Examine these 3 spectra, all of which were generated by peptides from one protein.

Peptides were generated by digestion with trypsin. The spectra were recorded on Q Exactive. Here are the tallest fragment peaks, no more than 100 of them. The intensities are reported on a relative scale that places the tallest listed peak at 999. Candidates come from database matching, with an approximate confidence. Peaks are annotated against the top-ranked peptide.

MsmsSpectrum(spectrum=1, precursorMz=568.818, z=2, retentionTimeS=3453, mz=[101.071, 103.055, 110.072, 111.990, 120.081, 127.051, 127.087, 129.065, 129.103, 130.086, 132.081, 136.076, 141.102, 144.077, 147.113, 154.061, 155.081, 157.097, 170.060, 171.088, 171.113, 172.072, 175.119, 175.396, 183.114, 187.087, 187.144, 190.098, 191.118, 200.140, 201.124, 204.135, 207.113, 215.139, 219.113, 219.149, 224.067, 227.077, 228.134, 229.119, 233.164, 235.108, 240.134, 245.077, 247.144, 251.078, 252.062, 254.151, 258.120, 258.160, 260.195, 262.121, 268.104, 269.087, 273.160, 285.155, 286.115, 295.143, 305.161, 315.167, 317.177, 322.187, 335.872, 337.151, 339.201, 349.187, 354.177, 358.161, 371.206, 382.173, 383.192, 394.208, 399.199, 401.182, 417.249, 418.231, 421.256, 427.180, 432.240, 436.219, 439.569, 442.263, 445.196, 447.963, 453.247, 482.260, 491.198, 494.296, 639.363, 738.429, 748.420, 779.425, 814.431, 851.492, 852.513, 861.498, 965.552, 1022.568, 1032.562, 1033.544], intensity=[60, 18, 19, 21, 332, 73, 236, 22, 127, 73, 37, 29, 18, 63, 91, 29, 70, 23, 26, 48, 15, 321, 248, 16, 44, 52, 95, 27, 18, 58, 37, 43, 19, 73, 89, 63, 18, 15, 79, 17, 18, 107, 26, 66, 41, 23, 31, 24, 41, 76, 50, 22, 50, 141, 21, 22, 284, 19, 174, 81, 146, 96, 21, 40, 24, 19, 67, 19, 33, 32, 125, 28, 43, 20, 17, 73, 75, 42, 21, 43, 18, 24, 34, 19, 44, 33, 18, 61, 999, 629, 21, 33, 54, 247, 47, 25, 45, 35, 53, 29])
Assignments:
ion	m/z
y1	175.119
y2	322.187
y3	421.256
y5	639.363
y6	738.429
y8	965.552
b2	172.072
b3	286.115
b4	399.199
y2-17	305.161
b2-18	154.061
b3-18	268.104
b3-17	269.087
b4-17	382.173
a2	144.077
a3	258.120
a4	371.206
int VA	171.113
int AF-28	191.118
int NL-28	200.140
int AF	219.113
int FV-28	219.149
int NL	228.134
int FV	247.144
int GNL	285.155
int VAFV	417.249
imm(F)	120.081
First choice: NGNLVAFVFR
Assignment confidence: secure, 99%

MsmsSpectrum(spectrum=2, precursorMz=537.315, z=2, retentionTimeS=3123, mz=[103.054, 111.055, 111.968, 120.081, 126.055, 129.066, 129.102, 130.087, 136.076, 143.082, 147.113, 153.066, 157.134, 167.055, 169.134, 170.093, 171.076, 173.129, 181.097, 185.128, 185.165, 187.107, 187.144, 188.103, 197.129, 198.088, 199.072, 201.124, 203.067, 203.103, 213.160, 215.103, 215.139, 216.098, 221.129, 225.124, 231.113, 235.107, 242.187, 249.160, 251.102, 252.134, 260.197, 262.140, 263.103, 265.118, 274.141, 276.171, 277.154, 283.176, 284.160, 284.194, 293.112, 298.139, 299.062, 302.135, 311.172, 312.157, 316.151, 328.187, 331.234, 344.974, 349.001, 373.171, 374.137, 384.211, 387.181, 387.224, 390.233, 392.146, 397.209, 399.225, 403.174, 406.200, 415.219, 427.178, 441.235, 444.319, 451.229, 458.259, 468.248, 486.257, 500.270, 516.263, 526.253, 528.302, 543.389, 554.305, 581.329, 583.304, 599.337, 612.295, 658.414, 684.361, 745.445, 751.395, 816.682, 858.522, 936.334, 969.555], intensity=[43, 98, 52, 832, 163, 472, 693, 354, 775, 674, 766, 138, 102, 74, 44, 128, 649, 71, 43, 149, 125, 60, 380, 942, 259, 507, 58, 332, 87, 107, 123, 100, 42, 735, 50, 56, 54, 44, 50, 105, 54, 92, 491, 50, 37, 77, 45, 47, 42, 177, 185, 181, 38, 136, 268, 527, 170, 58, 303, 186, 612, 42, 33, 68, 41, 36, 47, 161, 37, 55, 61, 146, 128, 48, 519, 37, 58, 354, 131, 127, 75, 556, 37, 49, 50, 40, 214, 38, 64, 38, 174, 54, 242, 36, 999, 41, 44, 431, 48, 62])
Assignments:
ion	m/z
y1	147.113
y2	260.197
y3	331.234
y4	444.319
y5	543.389
y6	658.414
y7	745.445
b2	216.098
y1-18	129.102
y1-17	130.087
y2-18	242.187
b2-18	198.088
b2-17	199.072
b3-18	311.172
b3-17	312.157
b6-18	612.295
a2	188.103
int LSD-18	298.139
int SDV	302.135
int LSD	316.151
int DVL	328.187
int DVLA	399.225
int LSDV	415.219
First choice: NTLSDVLALK
Assignment confidence: secure, 99%

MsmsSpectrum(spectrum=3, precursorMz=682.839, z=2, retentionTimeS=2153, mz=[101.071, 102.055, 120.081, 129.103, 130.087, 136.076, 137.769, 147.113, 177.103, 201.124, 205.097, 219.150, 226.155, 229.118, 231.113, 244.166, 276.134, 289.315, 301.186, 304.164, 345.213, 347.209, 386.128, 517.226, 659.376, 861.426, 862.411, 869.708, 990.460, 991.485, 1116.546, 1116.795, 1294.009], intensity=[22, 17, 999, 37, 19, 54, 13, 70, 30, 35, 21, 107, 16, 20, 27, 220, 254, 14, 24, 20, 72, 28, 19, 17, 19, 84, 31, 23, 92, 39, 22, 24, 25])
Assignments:
ion	m/z
y1	147.113
y2	244.166
y3	345.213
y6	659.376
y8	861.426
y9	990.460
b3	276.134
y1-18	129.103
y1-17	130.087
y2-18	226.155
a2	101.071
int GF-28	177.103
int VE-28	201.124
int GF	205.097
int VE	229.118
int GFV	304.164
imm(E)	102.055
imm(F)	120.081
First choice: AGFVESDSNLTPK
Assignment confidence: secure, 99%

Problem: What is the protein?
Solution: Inosine 5-monophosphate dehydrogenase (guaB, S6A7W8, Treponema pedis).

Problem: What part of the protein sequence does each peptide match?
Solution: AGFVESDSNLTPK (101-113), NTLSDVLALK (114-123), NGNLVAFVFR (203-212).

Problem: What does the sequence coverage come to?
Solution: That is 33 of 504 residues, so 7%.